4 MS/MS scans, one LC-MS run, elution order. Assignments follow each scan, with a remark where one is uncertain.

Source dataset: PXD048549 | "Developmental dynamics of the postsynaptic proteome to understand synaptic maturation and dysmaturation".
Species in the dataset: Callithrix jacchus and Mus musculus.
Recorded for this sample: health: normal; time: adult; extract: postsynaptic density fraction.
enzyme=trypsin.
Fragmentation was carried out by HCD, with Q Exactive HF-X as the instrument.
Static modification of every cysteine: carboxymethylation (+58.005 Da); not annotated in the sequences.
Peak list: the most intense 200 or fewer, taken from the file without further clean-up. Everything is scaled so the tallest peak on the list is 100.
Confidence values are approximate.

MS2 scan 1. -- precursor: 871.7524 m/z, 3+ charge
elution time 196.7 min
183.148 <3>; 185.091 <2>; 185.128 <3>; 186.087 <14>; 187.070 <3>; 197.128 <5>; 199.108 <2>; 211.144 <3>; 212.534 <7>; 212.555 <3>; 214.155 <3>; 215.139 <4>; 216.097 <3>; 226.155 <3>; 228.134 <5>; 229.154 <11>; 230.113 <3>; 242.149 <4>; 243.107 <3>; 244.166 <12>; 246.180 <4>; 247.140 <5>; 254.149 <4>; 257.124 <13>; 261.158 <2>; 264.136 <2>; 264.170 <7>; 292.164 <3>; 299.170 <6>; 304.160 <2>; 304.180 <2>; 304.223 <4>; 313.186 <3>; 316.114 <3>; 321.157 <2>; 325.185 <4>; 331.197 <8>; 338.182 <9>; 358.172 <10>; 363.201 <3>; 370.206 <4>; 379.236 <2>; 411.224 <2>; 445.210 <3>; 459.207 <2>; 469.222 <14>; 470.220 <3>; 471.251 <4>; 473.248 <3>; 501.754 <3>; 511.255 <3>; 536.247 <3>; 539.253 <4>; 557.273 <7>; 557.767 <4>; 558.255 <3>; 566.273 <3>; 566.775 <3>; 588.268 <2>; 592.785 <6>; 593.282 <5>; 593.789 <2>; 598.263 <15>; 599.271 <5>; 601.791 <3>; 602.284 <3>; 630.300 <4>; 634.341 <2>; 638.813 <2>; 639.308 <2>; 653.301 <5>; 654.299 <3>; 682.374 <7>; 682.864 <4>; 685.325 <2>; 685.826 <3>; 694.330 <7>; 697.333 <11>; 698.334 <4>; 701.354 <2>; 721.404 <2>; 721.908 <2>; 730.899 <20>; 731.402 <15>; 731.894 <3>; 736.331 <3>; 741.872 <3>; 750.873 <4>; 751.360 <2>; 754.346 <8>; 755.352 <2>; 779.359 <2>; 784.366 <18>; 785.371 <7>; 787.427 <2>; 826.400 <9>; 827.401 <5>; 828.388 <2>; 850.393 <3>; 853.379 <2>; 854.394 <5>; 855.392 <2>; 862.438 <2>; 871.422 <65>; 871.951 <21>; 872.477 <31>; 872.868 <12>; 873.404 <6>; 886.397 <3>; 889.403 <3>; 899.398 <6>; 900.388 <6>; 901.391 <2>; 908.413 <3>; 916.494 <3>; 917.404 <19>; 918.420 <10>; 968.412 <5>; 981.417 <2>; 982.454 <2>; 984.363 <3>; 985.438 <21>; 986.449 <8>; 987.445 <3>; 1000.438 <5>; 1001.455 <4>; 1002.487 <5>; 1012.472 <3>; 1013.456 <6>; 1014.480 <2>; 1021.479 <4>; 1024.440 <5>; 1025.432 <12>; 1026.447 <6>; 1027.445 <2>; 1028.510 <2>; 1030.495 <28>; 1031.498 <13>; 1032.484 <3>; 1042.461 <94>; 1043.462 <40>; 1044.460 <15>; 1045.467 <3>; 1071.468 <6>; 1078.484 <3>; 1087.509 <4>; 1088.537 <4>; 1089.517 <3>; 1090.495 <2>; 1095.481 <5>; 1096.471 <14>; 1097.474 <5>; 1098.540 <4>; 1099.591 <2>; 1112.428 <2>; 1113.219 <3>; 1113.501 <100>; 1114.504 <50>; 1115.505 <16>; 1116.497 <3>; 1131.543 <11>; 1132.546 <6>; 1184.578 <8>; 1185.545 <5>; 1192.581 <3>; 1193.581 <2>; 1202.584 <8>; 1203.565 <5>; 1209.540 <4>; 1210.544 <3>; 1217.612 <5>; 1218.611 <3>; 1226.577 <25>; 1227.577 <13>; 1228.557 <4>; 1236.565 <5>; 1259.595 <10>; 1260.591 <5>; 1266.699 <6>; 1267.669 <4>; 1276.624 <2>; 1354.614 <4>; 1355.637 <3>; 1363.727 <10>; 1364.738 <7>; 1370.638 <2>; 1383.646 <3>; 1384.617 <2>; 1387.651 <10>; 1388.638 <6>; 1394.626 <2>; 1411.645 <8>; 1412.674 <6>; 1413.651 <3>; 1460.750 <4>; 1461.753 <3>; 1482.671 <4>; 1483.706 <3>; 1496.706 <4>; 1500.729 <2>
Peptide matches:
  INSSHNTYLTAGQLAGNSSVEMYR (prob. 0.99)
Annotation: y2 (338.182), y3 (469.222), y4 (598.263), y5 (697.333), y6 (784.366), y8 (985.438), y9 (1042.461), y10 (1113.501), y11 (1226.577), y13 (1411.645), b2 (228.134), b5 (539.253), b6 (653.301), b7 (754.346), b8 (917.404), b8++ (459.207), b9 (1030.495), b10 (1131.543), b10++ (566.273), b11 (1202.584), b11++ (601.791), b12 (1259.595), b12++ (630.300), b13 (1387.651), b13++ (694.330), b14 (1500.729), b14++ (750.873), y2-NH3 (321.157), y7-H2O (853.379), y8-NH3 (968.412), y9-H2O (1024.440), y9-NH3 (1025.432), y10-H2O (1095.481), y10-NH3 (1096.471), y11-NH3 (1209.540), y13-NH3 (1394.626), b7-H2O (736.331), b8-H2O (899.398), b8-NH3 (900.388), b9-H2O (1012.472), b9-NH3 (1013.456), b10-H2O++ (557.273), b10-NH3++ (557.767), b11-H2O (1184.578), b11-NH3 (1185.545), b11-H2O++ (592.785), b13-NH3 (1370.638), b13-H2O++ (685.325), b13-NH3++ (685.826), b14-NH3 (1483.706), b14-H2O++ (741.872), internal LA (185.128), internal GQ (186.087), internal LT-H2O (197.128), internal QL-CO (214.155), internal LT (215.139), internal NT (216.097), internal TAG (230.113), internal QL (242.149), internal AGN (243.107), internal AGQ (257.124), internal GQL (299.170), internal QLA (313.186), internal TAGQ (358.172), internal AGQL (370.206), b10++ isotope (566.775), b11-H2O++ isotope (593.282), b11-H2O++ 2nd isotope (593.789), y4 isotope (599.271), b6 isotope (654.299), y5 isotope (698.334), b7 isotope (755.352), y6 isotope (785.371), b8-NH3 isotope (901.391), y8 isotope (986.449), y8 2nd isotope (987.445), b9 isotope (1031.498), y9 isotope (1043.462), y9 2nd isotope (1044.460), y9 3rd isotope (1045.467), y10-NH3 isotope (1097.474), y10 isotope (1114.504), y10 2nd isotope (1115.505), b10 isotope (1132.546), y11-NH3 isotope (1210.544), y11 isotope (1227.577), b12 isotope (1260.591)

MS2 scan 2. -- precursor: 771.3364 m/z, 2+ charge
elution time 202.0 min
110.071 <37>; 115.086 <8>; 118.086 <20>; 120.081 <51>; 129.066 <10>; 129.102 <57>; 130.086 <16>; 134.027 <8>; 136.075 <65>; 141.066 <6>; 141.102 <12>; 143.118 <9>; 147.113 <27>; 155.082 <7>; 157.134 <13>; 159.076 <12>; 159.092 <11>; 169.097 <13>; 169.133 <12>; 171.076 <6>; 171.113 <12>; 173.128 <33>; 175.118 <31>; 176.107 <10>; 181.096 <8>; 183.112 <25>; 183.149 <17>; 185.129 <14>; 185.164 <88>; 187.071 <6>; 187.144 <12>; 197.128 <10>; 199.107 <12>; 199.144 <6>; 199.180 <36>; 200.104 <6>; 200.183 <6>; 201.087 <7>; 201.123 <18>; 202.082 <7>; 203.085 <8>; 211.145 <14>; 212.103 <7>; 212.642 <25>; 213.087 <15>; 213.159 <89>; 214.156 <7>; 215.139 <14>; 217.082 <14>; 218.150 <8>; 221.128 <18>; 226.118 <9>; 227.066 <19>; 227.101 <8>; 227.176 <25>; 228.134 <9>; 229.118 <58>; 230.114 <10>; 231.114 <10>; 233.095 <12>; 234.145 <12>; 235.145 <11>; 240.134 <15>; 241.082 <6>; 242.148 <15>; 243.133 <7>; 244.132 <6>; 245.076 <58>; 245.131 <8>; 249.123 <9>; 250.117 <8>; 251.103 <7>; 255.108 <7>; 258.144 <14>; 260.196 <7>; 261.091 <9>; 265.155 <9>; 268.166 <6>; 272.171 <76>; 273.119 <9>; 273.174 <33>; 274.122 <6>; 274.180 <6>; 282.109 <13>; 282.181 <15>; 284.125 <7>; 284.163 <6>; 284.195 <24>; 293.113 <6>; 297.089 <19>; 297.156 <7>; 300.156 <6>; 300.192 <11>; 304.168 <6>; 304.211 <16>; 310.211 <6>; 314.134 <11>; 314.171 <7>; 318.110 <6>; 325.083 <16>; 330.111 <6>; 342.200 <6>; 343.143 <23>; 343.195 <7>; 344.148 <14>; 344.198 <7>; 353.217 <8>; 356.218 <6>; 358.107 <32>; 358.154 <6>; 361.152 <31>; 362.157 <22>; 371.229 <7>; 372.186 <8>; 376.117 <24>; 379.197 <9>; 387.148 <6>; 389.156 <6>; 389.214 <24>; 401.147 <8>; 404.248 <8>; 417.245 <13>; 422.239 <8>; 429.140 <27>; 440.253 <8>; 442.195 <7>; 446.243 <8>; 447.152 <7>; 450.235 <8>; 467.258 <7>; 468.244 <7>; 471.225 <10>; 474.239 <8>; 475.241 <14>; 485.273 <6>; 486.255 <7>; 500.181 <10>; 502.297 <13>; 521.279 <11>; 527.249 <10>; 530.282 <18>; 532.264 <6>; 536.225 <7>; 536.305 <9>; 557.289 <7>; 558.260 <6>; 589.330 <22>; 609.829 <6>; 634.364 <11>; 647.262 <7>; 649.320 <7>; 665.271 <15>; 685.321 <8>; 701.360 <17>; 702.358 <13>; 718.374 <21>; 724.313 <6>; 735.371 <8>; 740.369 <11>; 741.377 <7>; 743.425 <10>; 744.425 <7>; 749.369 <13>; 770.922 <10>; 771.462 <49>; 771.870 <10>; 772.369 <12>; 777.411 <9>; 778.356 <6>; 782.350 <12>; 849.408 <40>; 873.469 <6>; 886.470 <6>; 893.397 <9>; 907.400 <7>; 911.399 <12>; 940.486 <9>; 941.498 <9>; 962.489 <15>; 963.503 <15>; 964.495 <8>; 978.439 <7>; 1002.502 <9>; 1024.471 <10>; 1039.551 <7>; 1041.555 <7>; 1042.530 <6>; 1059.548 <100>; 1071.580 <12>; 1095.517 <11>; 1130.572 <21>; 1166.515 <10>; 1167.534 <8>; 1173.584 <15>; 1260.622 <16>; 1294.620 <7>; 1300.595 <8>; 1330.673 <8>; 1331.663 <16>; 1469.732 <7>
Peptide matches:
  EDMAALEKDYEEV (prob. 0.99)
Annotation: y1 (118.086), y6 (782.350), y7 (911.399), y8 (1024.471), y9 (1095.517), b2 (245.076), b3 (376.117), b4 (447.152), b10 (1166.515), y2-H2O (229.118), y3-H2O (358.154), y7-H2O (893.397), b2-H2O (227.066), b3-H2O (358.107), b4-H2O (429.140), b5-H2O (500.181), a2 (217.082), Imm-Y (136.075)

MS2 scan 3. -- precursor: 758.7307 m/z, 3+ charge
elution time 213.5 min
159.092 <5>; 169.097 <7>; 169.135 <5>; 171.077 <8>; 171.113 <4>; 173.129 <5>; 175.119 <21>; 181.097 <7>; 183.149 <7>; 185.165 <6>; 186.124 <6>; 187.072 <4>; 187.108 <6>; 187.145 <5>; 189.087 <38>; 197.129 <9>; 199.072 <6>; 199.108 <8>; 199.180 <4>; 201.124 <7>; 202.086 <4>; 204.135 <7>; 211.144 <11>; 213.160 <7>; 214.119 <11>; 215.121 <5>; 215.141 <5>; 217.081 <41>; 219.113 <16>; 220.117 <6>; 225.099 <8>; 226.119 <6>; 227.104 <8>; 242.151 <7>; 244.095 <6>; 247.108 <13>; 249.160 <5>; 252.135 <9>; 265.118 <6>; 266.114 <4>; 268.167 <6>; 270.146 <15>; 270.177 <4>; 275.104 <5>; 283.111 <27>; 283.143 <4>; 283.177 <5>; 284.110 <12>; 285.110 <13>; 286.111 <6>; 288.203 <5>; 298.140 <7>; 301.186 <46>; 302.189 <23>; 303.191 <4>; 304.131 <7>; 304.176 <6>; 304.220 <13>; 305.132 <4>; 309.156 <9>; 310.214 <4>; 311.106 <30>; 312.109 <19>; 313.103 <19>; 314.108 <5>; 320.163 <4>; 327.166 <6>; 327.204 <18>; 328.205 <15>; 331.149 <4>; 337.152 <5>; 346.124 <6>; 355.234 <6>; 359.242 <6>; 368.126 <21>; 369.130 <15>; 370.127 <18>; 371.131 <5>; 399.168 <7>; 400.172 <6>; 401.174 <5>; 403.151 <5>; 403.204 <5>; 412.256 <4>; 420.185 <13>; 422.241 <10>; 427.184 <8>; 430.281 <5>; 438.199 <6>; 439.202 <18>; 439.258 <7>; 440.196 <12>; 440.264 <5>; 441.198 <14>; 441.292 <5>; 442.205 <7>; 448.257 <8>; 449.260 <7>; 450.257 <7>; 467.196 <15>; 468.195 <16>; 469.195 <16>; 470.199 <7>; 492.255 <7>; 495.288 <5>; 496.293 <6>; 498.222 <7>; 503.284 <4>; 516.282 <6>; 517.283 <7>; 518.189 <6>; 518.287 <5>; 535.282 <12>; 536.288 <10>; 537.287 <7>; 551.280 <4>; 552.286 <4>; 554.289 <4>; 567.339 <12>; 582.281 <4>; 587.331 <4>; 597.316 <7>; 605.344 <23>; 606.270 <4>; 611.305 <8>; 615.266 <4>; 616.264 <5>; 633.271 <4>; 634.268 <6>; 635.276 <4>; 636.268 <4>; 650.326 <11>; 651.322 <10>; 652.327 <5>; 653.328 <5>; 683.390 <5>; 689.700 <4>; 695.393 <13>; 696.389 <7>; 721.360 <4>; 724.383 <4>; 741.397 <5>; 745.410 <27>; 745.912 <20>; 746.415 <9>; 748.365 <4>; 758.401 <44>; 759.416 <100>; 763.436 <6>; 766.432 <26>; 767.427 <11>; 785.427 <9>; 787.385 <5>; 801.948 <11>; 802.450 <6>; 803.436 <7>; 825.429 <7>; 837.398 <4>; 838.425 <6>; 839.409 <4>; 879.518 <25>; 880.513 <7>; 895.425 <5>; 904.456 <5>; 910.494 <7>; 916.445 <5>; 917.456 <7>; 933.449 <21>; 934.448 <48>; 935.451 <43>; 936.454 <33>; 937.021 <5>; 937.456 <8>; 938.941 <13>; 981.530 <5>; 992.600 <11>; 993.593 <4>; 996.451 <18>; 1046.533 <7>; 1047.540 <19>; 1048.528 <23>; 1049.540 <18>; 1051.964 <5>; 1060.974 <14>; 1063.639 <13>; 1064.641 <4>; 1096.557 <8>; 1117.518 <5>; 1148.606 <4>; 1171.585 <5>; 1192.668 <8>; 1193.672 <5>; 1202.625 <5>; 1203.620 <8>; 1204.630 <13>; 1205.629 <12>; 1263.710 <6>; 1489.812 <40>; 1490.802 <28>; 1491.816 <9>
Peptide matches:
  SEEGPATLPEAEALLAQHAALR (prob. 0.99)
Annotation: y1 (175.119), y2 (288.203), y3 (359.242), y4 (430.281), y5 (567.339), y6 (695.393), y7 (766.432), y8 (879.518), y9 (992.600), y10 (1063.639), y11 (1192.668), y12 (1263.710), y14 (1489.812), y14++ (745.410), y15++ (801.948), b2 (217.081), b3 (346.124), b4 (403.151), b2-H2O (199.072), a2 (189.087), internal GPA (226.119), internal PAT-H2O (252.135), internal PAT (270.146), internal PEA (298.140), internal GPAT (327.166), internal PEAE (427.184), internal PEAEA (498.222), internal PEAEAL (611.305), y14++ isotope (745.912), y14++ 2nd isotope (746.415), y15++ isotope (802.450), y10 isotope (1064.641), y11 isotope (1193.672)

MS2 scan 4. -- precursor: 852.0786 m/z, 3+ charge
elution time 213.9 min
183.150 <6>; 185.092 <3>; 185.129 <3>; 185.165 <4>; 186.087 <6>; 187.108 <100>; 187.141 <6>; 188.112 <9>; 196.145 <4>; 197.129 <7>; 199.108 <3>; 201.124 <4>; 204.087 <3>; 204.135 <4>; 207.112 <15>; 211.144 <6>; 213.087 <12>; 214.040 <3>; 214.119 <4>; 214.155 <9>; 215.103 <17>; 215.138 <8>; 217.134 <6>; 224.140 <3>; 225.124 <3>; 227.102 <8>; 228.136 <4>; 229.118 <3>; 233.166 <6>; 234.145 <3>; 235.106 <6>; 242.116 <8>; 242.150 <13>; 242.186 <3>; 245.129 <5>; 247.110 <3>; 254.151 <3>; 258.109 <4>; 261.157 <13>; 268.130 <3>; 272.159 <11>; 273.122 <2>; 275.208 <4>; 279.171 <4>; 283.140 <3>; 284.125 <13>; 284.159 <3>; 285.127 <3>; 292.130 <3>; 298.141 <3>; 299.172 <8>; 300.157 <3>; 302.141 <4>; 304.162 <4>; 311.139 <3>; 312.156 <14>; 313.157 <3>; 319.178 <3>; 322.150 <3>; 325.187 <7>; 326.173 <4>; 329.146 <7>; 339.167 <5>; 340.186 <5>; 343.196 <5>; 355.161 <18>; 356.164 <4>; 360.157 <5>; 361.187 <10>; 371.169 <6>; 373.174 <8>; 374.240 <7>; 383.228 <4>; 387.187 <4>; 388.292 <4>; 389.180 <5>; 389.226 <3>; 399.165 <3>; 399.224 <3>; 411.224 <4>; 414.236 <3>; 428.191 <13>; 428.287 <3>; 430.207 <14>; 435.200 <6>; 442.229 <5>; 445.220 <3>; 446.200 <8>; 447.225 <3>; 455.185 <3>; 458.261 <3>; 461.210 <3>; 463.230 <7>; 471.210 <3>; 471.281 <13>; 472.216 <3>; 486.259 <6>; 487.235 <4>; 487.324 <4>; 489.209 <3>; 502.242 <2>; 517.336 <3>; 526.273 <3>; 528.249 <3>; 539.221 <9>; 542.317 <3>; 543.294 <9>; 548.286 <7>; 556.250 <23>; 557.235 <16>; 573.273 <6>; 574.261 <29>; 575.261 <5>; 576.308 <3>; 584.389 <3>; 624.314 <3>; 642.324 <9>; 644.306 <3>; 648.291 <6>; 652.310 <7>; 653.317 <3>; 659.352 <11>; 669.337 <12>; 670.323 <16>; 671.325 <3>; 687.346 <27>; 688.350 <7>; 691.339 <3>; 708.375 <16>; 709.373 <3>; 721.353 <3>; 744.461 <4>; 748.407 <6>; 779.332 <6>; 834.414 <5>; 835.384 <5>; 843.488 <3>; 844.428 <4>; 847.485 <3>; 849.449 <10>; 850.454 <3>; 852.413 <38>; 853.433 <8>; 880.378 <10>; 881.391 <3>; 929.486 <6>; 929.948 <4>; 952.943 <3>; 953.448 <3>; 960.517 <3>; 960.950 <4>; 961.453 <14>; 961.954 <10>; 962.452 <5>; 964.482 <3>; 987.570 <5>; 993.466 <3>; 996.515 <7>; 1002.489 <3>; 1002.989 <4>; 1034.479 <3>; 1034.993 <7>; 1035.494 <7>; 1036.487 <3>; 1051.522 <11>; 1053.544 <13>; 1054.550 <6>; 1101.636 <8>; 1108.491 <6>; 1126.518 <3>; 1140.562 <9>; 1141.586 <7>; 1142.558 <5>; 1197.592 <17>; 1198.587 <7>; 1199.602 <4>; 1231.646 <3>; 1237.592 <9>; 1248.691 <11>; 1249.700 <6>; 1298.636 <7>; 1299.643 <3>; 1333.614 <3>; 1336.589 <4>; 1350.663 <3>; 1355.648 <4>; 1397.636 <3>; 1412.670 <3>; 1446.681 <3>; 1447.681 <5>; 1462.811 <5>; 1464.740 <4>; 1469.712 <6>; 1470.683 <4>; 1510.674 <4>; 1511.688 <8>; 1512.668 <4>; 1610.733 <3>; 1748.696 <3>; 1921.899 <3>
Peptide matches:
  DVSALFPDVVN[Deamidated]CM[Oxidation]QTDNLELKK (prob. 0.75)
  DVSALFPDVVNCM[Oxidation]Q[Deamidated]TDNLELKK (prob. 0.05)
  DVSALFPDVVNCM[Oxidation]QTDN[Deamidated]LELKK (prob. 0.05)
  other (prob. 0.15)
These differ only in where the modification sits.
Annotation, taking the likeliest candidate: y2 (275.208), y3 (388.292), y4 (517.336), y6 (744.461), y12 (1511.688), y13 (1610.733), y16 (1921.899), y16++ (961.453), y17++ (1034.993), b2 (215.103), b3 (302.141), b4 (373.174), b5 (486.259), y12-CH4SO (1447.681), y16-NH3++ (952.943), y17-CH4SO++ (1002.989), b3-H2O (284.125), b4-H2O (355.161), b11-H2O (1140.562), a2 (187.108), a5 (458.261), internal SAL-H2O (254.151), internal SAL (272.159), internal PDV (312.156), internal FPD (360.157), internal PDVV (411.224), a2 isotope (188.112), b3-H2O isotope (285.127), internal PDV isotope (313.157), b4-H2O isotope (356.164), y16-NH3++ isotope (953.448), y16++ isotope (961.954), y16++ 2nd isotope (962.452), y17++ isotope (1035.494)